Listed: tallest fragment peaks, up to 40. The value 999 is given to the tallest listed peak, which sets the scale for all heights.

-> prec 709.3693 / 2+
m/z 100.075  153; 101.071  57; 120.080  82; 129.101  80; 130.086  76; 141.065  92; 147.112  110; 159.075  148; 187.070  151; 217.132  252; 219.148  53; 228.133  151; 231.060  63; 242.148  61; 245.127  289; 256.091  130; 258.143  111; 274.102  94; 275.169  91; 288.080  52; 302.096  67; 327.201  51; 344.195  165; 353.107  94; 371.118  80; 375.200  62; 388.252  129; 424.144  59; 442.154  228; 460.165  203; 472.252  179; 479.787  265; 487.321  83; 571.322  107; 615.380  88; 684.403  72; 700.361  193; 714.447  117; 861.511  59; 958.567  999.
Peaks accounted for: 147.112 y1 +K; 275.169 y2 +Q; 388.252 y3 +L; 487.321 y4 +V; 615.380 y5 +Q; 714.447 y6 +V; 861.511 y7 +F; 958.567 y8 +P; 479.787 y8²⁺; 187.070 b2 +AD; 302.096 b3 +D; 460.165 b5 +GT; 129.101 y1-H2O; 130.086 y1-NH3; 258.143 y2-NH3; 442.154 b5-H2O; 159.075 a2; 274.102 a3; 700.361 p-H2O²⁺; 217.132 internal PF-CO; 228.133 internal VQ; 231.060 internal DD; 242.148 internal LQ; 245.127 internal PF; 288.080 internal DDG; 327.201 internal VQV; 344.195 internal PFV; 375.200 internal FVQ; 472.252 internal PFVQ; 571.322 internal PFVQV; 684.403 internal PFVQVL; 101.071 imm(Q); 120.080 imm(F)
Possible peptides:
1) ADDGTPFVQVLQK: confident
Mods: none; Chemical formula: C63H100N16O21; Monoisotopic mass: 1416.7249 Da; Bonds covered: 10 of 12; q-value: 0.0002; Protein match: Fructose-bisphosphate aldolase (bma-aldo-1, A0A0H5S7G0); Taxon: Brugia malayi; Neutral mass: 1416.724 Da; Residues the ladder does not order: A1-D2, G4-T5

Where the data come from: Taxon: Brugia malayi. Conditions of this sample: material: whole worms; time: adult female; treatment: PNGase F deglycosylation in 18O water; extract: total tryptic peptides (no enrichment). Protein cleavage by trypsin. Peptides were fragmented with HCD and the spectra were recorded on Q Exactive.